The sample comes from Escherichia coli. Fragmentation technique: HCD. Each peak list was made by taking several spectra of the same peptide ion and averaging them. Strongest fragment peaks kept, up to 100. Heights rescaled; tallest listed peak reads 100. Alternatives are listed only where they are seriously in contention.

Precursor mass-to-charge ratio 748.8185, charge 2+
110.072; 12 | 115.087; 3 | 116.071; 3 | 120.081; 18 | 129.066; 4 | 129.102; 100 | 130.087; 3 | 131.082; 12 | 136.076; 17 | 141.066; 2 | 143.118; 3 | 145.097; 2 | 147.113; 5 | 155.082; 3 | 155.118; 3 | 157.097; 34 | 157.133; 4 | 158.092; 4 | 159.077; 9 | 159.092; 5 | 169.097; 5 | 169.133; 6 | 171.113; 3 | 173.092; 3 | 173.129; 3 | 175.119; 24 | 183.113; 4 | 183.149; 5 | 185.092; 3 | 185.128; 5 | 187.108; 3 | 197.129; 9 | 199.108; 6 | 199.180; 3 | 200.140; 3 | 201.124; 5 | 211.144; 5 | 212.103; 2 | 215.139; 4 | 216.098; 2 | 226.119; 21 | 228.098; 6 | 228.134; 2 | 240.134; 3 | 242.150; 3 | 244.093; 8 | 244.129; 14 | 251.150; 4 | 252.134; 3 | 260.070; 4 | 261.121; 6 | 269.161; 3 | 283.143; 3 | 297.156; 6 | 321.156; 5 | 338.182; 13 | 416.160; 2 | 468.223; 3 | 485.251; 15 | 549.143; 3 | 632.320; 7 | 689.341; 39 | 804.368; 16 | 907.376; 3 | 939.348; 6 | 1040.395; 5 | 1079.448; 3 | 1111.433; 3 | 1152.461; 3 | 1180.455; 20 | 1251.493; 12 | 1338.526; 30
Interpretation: GVSACATCDGFFYR (almost certain)
Mods: none | Explained intensity: 61% | Protein match: Thioredoxin reductase (trxB, P0A9P4) | Residues: 132-145
Fragment assignments:
  129.10 a2
  689.34 y5
  157.10 b2
  175.12 y1
  226.12 b3-H2O
  120.08 Imm-F
  136.08 Imm-Y
  804.37 y6
  485.25 y3
  244.13 b3
  338.18 y2
  131.08 int. SA-CO
  159.08 int. SA
  632.32 y4
  297.16 b4-H2O
  321.16 y2-NH3
  169.10 int. VS-H2O
  158.09 y1-NH3
  173.09 int. AT
  155.08 int. AT-H2O
  468.22 y3-NH3
  187.11 int. VS
  907.38 y7
  141.07 int. SA-H2O
  145.10 int. AT-CO